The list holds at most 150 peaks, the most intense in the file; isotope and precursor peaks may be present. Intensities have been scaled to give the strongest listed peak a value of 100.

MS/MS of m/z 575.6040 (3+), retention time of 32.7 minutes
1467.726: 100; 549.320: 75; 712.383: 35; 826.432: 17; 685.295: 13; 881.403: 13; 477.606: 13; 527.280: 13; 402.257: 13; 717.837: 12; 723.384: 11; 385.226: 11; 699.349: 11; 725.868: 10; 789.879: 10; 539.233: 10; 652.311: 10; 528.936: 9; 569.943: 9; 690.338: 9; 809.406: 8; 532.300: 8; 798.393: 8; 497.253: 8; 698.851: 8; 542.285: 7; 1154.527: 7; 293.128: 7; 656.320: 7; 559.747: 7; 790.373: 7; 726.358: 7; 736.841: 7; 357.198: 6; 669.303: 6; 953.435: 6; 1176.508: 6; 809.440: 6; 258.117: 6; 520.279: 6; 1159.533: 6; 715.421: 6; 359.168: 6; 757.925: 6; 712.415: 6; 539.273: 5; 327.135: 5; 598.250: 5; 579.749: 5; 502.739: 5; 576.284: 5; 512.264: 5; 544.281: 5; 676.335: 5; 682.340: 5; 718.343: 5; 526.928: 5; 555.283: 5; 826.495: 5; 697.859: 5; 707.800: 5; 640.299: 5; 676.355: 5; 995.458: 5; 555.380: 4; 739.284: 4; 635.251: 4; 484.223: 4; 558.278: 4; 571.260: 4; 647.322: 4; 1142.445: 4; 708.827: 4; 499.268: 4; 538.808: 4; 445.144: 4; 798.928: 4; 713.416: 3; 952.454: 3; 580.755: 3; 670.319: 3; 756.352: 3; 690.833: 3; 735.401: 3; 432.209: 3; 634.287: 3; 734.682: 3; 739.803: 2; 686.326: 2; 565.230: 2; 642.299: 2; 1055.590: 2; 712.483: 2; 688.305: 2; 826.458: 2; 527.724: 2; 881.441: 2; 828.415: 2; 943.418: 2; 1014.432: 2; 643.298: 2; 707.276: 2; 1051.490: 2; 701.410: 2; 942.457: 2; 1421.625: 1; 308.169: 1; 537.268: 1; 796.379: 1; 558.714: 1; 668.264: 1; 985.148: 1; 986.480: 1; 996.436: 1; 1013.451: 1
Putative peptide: EQASRDPDNYFNIR, probability 0.90
Mods: none | Elemental formula: C73H109N23O26 | Calculated monoisotopic mass: 1723.7914 Da | Explained intensity: 47% | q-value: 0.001 | Source protein: Chromophore lyase CRL, chloroplastic (CRL, Q9FI46) | Taxon: Arabidopsis thaliana | Observed mass: 1723.790 Da | Order not fixed by the main ion series: S4-D8, N12-R14
Annotated peaks: [(1467.726, "y12"), (549.320, "y4"), (712.383, "y5"), (826.432, "y6"), (402.257, "y3"), (385.226, "y3-NH3"), (699.349, "y11 2+ isotope"), (789.879, "y13-NH3 2+"), (539.233, "int. NYFN"), (569.943, "parent-NH3 3+"), (690.338, "y11-NH3 2+"), (809.406, "y6-NH3"), (532.300, "y4-NH3"), (798.393, "y13 2+"), (698.851, "y11 2+"), (790.373, "y13-NH3 2+ isotope"), (669.303, "b6-H2O"), (1176.508, "b10"), (258.117, "b2"), (327.135, "int. PDN"), (579.749, "b10-H2O 2+"), (484.223, "int. RDPD"), (690.833, "y11-NH3 2+ isotope"), (1013.451, "b9")]

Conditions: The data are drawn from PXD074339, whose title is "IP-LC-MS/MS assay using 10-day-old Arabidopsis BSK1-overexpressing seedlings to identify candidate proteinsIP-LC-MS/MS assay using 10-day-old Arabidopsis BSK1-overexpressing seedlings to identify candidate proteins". The biological material was derived from Arabidopsis thaliana. Sample conditions: material: seedlings; time: 10 days; extract: anti-GFP immunoprecipitation. Digestion protease: trypsin. Note that the data were acquired on timsTOF Pro with CID fragmentation.